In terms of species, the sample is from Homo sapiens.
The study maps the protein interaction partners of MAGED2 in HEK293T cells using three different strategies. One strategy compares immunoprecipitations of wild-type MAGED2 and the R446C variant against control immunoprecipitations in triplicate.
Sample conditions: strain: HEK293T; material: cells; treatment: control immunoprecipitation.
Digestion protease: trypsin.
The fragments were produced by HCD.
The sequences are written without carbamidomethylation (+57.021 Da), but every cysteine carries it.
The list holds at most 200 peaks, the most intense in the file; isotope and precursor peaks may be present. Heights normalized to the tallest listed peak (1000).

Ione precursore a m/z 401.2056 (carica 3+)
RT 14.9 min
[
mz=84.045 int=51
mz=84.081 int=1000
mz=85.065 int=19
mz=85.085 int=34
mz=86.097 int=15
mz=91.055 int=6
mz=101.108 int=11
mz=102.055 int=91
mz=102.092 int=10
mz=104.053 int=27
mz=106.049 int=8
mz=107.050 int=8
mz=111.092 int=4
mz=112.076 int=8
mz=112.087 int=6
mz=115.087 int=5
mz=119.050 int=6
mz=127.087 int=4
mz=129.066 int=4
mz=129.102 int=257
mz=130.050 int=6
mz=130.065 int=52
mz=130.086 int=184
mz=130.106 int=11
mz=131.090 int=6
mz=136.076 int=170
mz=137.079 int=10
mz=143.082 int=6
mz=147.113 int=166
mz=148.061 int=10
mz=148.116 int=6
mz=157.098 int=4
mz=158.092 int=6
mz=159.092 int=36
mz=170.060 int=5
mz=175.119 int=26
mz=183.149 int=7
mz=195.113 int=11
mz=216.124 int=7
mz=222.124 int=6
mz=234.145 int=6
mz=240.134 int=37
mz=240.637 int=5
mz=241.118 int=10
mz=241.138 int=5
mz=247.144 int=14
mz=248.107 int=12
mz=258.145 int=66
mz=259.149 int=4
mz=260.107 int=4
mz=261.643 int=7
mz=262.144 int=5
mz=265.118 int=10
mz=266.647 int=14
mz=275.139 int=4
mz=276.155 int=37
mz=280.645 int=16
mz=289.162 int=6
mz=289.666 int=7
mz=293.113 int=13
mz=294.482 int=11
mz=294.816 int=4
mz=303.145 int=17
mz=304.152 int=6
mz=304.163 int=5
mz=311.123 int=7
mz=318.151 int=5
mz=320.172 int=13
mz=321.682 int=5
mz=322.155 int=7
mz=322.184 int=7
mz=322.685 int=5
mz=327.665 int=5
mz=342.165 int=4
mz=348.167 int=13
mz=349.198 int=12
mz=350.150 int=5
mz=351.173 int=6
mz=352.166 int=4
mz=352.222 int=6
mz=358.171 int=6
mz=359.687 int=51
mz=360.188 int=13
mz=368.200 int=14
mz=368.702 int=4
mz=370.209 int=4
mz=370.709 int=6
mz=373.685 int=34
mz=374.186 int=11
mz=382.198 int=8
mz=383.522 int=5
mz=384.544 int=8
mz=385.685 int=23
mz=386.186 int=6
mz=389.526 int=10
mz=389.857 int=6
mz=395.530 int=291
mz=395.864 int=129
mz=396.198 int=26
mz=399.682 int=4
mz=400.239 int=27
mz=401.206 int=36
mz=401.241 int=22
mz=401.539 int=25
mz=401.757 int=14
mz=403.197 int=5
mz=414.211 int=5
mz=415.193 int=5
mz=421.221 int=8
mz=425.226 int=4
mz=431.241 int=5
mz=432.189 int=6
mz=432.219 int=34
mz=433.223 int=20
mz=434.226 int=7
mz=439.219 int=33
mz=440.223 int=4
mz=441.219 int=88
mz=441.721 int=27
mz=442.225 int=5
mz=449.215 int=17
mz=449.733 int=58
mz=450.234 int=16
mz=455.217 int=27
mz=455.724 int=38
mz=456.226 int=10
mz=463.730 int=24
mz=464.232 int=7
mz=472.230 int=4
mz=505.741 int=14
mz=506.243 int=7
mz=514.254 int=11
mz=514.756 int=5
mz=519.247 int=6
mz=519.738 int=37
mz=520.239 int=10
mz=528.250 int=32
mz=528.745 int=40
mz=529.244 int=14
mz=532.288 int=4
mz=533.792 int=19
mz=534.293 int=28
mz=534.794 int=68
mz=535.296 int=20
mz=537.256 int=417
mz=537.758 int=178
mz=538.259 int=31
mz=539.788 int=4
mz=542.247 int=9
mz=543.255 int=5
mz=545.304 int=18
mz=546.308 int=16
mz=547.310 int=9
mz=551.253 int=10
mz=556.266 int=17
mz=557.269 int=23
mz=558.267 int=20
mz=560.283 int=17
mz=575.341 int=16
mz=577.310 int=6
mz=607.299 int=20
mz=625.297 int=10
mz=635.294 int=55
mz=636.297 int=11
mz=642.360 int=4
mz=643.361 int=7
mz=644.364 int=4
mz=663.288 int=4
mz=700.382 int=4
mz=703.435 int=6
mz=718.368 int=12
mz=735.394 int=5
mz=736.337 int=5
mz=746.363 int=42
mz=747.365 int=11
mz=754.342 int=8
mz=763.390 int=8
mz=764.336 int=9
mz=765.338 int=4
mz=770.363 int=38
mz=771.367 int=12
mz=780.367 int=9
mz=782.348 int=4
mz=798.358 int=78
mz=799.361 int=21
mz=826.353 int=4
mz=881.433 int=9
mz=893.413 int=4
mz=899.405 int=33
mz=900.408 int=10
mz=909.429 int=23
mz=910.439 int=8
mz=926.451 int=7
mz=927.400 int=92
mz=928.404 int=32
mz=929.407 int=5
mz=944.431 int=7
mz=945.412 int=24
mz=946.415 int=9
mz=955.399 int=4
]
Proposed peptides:
#1 KYREWYEK (0.99)
Precursor error: +1.8 ppm | Bond coverage: 7 of 7 | From protein: E3 ubiquitin-protein ligase RBBP6 (RBBP6, Q7Z6E9) | Taxon: Homo sapiens | Order not fixed by the main ion series: none
Peak annotations: y1 (147.113), y2 (276.155), y3 (439.219), y4 (625.297), y5 (754.342), y6++ (455.724), y6+++ (304.152), y7++ (537.256), b4 (577.310), b4++ (289.162), b5 (763.390), b5++ (382.198), b6 (926.451), b6++ (463.730), b7++ (528.250), y1-H2O (129.102), y1-NH3 (130.086), y2-H2O (258.145), y5-H2O (736.337), y6-NH3 (893.413), y7-NH3++ (528.745), b2-NH3 (275.139), b3-NH3 (431.241), b3-NH3++ (216.124), b4-NH3 (560.283), b4-NH3++ (280.645), b5-NH3 (746.363), b5-NH3++ (373.685), b6-NH3 (909.429), b6-NH3++ (455.217), b7-H2O++ (519.247), b7-NH3++ (519.738), a1 (101.108), a5 (735.394), precursor-NH3+++ (395.530), precursor+++ (401.206), int YE-CO (265.118), int YE (293.113), int YR (320.172), int WY-CO (322.155), int WY (350.150), int YRE (449.215), int REW (472.230), int YREW (635.294), immonium E-H2O (84.045), immonium K-NH3 (84.081), immonium E (102.055), immonium R-NH3 (112.087), immonium Y (136.076), immonium W (159.092), immonium K-NH3 M+1 (85.085), y1-NH3 M+1 (131.090), immonium Y M+1 (137.079), y1 M+1 (148.116), y2-H2O M+1 (259.149), b5-NH3++ M+1 (374.186), precursor-NH3+++ M+1 (395.864), precursor-NH3+++ M+2 (396.198), precursor+++ M+1 (401.539), y3 M+1 (440.223), y6++ M+1 (456.226), b6++ M+1 (464.232), b7-NH3++ M+1 (520.239), y7-NH3++ M+1 (529.244), y7++ M+1 (537.758), y7++ M+2 (538.259), int YREW M+1 (636.297), b5-NH3 M+1 (747.365), b6-NH3 M+1 (910.439)